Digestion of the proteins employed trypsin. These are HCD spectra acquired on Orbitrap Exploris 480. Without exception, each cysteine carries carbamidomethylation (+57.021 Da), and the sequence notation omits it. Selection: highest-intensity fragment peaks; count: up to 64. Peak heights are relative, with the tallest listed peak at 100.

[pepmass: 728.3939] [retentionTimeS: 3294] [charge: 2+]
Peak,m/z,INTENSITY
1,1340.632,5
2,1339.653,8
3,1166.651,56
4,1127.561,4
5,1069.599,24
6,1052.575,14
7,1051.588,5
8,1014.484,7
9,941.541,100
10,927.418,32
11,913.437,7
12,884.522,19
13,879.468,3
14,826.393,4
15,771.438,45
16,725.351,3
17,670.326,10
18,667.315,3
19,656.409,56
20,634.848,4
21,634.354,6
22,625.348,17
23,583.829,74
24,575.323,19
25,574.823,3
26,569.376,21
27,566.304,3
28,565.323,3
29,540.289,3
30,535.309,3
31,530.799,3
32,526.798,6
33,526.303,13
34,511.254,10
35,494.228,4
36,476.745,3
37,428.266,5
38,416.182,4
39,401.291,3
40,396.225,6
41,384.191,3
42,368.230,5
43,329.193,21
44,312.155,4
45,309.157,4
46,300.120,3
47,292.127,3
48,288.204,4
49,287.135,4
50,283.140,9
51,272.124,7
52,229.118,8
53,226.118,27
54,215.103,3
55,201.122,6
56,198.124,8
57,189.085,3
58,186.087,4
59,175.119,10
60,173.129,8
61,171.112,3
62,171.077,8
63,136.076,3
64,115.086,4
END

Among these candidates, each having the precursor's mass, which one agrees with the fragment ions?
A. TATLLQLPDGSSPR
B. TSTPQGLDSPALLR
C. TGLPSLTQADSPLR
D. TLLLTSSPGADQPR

B - TSTPQGLDSPALLR. b and y ions matched: 1 for A, 14 for B, 2 for C and 2 for D.

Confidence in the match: 99%
Annotated peaks: b2-H2O (171.077); int. GL (171.112); y1 (175.119); int. QG (186.087); b2 (189.085); int. PQ-CO (198.124); int. LD-CO (201.122); int. PQ (226.118); int. LD (229.118); b3-H2O (272.124); int. PQG (283.140); y2 (288.204); int. DSP (300.120); int. PQGL (396.225); y3 (401.291); int. PQGLD (511.254); y10-H2O++ (526.303); y10++ (535.309); y5 (569.376); y11-H2O++ (574.823); y11++ (583.829); y12-H2O++ (625.348); y12++ (634.354); y6 (656.409); y7 (771.438); y8 (884.522); y9 (941.541); y10-H2O (1051.588); y10-NH3 (1052.575); y10 (1069.599); y11 (1166.651)